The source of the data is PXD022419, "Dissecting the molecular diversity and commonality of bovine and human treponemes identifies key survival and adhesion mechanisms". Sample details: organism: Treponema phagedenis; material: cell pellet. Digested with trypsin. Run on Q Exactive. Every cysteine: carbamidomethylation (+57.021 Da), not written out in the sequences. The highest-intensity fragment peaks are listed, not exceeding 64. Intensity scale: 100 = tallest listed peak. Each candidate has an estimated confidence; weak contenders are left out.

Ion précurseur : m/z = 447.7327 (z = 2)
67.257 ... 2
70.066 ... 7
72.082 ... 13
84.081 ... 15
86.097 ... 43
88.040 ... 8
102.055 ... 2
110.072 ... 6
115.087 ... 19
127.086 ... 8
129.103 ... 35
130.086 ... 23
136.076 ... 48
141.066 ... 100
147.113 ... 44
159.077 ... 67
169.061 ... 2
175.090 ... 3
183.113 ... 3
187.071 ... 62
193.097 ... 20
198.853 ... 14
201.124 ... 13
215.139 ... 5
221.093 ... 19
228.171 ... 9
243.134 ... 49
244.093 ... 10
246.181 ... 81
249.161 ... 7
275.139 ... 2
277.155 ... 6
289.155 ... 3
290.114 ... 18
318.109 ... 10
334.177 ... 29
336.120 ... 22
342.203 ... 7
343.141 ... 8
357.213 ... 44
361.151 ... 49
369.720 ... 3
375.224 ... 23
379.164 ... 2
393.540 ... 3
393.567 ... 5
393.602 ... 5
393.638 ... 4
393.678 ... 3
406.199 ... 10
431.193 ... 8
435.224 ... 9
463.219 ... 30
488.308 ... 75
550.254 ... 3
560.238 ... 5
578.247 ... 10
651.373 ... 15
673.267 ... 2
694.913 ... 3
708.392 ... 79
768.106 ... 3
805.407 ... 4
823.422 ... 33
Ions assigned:
ion	m/z
y1 +K	147.113
y2 +V	246.181
y3 +E	375.224
y4 +L	488.308
y5 +Y	651.373
y6 +G	708.392
y7 +D	823.422
b2 +AD	187.071
b3 +G	244.093
y1-18	129.103
y1-17	130.086
y2-18	228.171
y3-18	357.213
y7-18	805.407
b2-18	169.061
a2	159.077
int. GY-28	193.097
int. LE-28	215.139
int. GY	221.093
int. LE	243.134
int. YL-28	249.161
int. YL	277.155
int. GYL	334.177
int. DGY	336.120
int. LEV	342.203
int. YLE	406.199
int. GYLE	463.219
V immonium	72.082
K-17 immonium	84.081
L/I immonium	86.097
D immonium	88.040
E immonium	102.055
Y immonium	136.076
Matches:
1) ADGYLEVK [99%]
Monoisotopic mass: 893.4494 Da | Error: +1.6 ppm | Share of listed intensity explained: 74% | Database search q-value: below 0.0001 | From protein: Threonine--tRNA ligase (thrS, A0A0B7GZ01) | Protein positions: 227-234